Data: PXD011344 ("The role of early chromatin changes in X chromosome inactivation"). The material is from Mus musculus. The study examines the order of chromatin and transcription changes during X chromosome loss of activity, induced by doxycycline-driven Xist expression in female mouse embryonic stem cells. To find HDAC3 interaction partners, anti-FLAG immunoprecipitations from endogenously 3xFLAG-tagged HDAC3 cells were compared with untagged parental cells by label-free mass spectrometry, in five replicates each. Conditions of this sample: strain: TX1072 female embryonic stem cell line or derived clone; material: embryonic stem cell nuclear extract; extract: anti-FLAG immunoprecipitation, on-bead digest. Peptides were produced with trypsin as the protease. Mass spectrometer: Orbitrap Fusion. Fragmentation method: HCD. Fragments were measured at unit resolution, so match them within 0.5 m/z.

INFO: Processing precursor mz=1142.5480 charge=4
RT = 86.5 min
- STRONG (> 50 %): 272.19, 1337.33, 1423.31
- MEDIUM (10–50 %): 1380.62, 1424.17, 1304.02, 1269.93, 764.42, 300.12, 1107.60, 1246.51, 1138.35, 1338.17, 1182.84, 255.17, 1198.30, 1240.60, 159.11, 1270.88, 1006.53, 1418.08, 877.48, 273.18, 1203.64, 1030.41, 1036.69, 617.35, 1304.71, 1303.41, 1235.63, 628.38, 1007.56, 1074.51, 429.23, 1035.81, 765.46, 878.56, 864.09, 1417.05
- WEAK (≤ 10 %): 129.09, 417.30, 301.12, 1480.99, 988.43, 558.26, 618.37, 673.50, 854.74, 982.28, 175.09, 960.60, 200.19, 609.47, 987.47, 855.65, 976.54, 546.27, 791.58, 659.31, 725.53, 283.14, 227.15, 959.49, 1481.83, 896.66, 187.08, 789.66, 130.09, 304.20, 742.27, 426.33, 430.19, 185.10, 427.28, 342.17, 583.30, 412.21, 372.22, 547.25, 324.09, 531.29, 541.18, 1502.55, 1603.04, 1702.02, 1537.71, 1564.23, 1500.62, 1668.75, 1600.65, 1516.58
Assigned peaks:
y1+ +R 175.09
y2+ +E 304.20
y3+ +I 417.30
y4+ +E 546.27
y5+ +A 617.35
y6+ +F 764.42
y7+ +L 877.48
y8+ +E 1006.53
y9+ +T 1107.60
y10+ +Q 1235.63
y20++ 1182.84
y22++ +ED 1304.71
y26++ 1480.99
y28+++ +MK 1074.51
y31+++ +QEM 1203.64
y32+++ +Q 1246.51
y33+++ +A 1269.93
y34+++ +T 1304.02
y35+++ +T 1337.33
y36+++ +E 1380.62
y37+++ +E 1423.31
b2+ +WI 300.12
b3+ +E 429.23
b4+ +E 558.26
b5+ +T 659.31
b8+ +TAQ 959.49
b26++ 1502.55
b28++ +LS 1603.04
b6-H2O+ 742.27
a2+ 272.19
y21++ or y32-H2O+++ 1240.60
precursor-H2O++++ 1138.35
immonium W 159.11
y5+ isotope 618.37
y6+ isotope 765.46
y7+ isotope 878.56
y8+ isotope 1007.56
Possible identities:
* WIEETTAQQEMMKPGQAEDSRVLSEQ(deam)LSQQTELFAEIER, probability 0.40
* WIEETTAQQEMMKPGQAEDSRVLSEQLSQ(deam)QTELFAEIER, probability 0.15
* WIEETTAQQEMMKPGQAEDSR(cit)VLSEQLSQQTELFAEIER, probability 0.15
* WIEETTAQQEMMKPGQAEDSRVLSEQLSQQTELFAEIER picked at isotope +1, probability 0.10
Precursor neutral mass: 4566.163 Da